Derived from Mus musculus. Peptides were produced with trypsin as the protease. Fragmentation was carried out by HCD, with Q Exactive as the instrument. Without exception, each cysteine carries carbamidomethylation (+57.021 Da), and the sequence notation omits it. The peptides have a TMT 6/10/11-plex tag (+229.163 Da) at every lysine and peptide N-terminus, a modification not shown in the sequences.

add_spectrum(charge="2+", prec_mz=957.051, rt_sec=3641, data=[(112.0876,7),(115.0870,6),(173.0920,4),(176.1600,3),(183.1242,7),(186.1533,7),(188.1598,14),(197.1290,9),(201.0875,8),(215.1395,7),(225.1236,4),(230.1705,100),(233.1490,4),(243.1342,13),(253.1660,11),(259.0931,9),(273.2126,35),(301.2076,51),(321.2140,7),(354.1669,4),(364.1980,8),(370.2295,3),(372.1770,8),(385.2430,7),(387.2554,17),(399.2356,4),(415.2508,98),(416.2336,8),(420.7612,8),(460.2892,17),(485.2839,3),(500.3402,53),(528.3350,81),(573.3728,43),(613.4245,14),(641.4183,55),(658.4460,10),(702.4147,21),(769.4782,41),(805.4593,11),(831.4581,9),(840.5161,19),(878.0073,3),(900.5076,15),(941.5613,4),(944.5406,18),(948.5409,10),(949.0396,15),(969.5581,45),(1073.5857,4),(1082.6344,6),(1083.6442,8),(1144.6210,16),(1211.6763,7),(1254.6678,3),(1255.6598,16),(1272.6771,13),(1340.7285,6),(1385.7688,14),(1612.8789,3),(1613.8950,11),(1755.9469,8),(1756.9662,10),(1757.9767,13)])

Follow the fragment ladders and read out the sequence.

The precursor has m/z 957.051 and charge 2+, which gives a neutral mass of 1912.087 Da.

With water plus a proton (19.018) as the starting point, the y ladder from the C-terminus reads:
y2 233.1490: +214.1312 = possibly L/I + T (order not shown)
y4 460.2892: +227.1402 = possibly A + R, or L/I + N, or Q + V (order not shown)
y5 573.3728: +113.0836 = L/I
y6 702.4147: +129.0419 = E
y7 831.4581: +129.0434 = E
y8 944.5406: +113.0825 = L/I
y9 1073.5857: +129.0451 = E
y10 1144.6210: +71.0353 = A
y11 1272.6771: +128.0561 = Q
y12 1385.7688: +113.0917 = L/I
y14 1612.8789: +227.1101 = possibly L/I + N, or Q + V (order not shown)
Mass difference, last y ion to MH+: 300.22 = A with the terminal +229.16

Take a proton (1.007) as the start and read the b series from the N-terminus:
b1 301.2076: +300.2003 = A with the terminal +229.16
b2 415.2508: +114.0432 = N
b3 528.3350: +113.0842 = L/I
b4 641.4183: +113.0833 = L/I
b5 769.4782: +128.0599 = Q
b6 840.5161: +71.0379 = A
b7 969.5581: +129.0420 = E
b8 1082.6344: +113.0763 = L/I
b9 1211.6763: +129.0419 = E
b10 1340.7285: +129.0522 = E

These steps get as far as ANLLQAELEEL<gap 227.1402><gap 214.1312>, leaving the gaps open. Any L could be I.

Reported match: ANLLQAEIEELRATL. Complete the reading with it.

RA weighs 227.138, for the gap of 227.1402.
TL weighs 214.132, for the gap of 214.1312.
Total: 1912.083 Da calculated, 1912.087 Da from the precursor.

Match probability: 0.99
Interpreted peaks: 112.09 is imm R-NH3; 173.09 is internal-AT; 201.09 is internal-AE; 215.14 is y(2)-H2O; 225.12 is internal-EI-H2O; 230.17 is whole tag; 233.15 is y(2); 243.13 is internal-EI; 259.09 is internal-EE; 273.21 is a(1); 301.21 is b(1); 354.17 is internal-EIE-H2O; 372.18 is internal-EIE; 387.26 is a(2); 399.24 is internal-ELR; 415.25 is b(2); 416.23 is y(7)²⁺; 460.29 is y(4); 500.34 is a(3); 528.34 is b(3); 573.37 is y(5); 613.42 is a(4); 641.42 is b(4); 702.41 is y(6); 769.48 is b(5); 805.46 is b(12)²⁺; 831.46 is y(7); 840.52 is b(6); 941.56 is a(7); 944.54 is y(8); 948.54 is prec-NH3²⁺; 949.04 is prec-NH3²⁺ iso1; 969.56 is b(7); 1073.59 is y(9); 1082.63 is b(8); 1083.64 is b(8) iso1; 1144.62 is y(10); 1211.68 is b(9); 1254.67 is y(11)-H2O; 1255.66 is y(11)-NH3; 1272.68 is y(11); 1340.73 is b(10); 1385.77 is y(12); 1612.88 is y(14)